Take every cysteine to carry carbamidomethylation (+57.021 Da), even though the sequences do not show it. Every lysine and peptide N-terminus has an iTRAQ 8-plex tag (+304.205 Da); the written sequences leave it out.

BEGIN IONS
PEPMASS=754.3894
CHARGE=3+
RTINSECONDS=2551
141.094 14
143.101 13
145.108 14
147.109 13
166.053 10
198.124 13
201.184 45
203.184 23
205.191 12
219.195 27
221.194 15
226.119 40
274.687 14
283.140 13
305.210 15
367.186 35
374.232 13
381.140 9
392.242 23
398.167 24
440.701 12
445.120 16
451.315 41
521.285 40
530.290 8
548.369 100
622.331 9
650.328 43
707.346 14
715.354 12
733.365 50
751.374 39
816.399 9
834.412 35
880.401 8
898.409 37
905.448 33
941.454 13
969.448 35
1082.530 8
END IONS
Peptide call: SEETM[+15.9949]ALPQGDSFPK - confident
Calculated monoisotopic mass: 2260.1507 Da | Mass error: -1.9 ppm | Explained intensity: 67% | Bonds covered: 9 of 14 | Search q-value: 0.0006 | Protein match: Dynamin-binding protein (Dnmbp, M0R4F8) | Location: 305-319 | Precursor neutral mass: 2260.146 Da | Order not fixed by the main ion series: P8-F13
Peak identities: 198.124 internal PQ-CO; 226.119 internal PQ; 274.687 y2 2+; 283.140 internal PQG; 305.210 whole tag; 392.242 b1; 398.167 internal PQGD; 451.315 y1; 521.285 b2; 548.369 y2; 622.331 a3; 650.328 b3; 733.365 b4-H2O; 751.374 b4; 834.412 b5-CH4SO; 880.401 b5-H2O; 898.409 b5; 905.448 b6-CH4SO; 941.454 a6; 969.448 b6; 1082.530 b7

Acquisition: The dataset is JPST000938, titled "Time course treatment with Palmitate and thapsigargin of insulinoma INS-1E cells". The sample was taken from Rattus rattus. Experimental condition: material: INS-1E insulinoma cells; strain: INS-1E. Enzyme used for proteolysis: trypsin. How were the spectra acquired? On LTQ Orbitrap Velos, using HCD.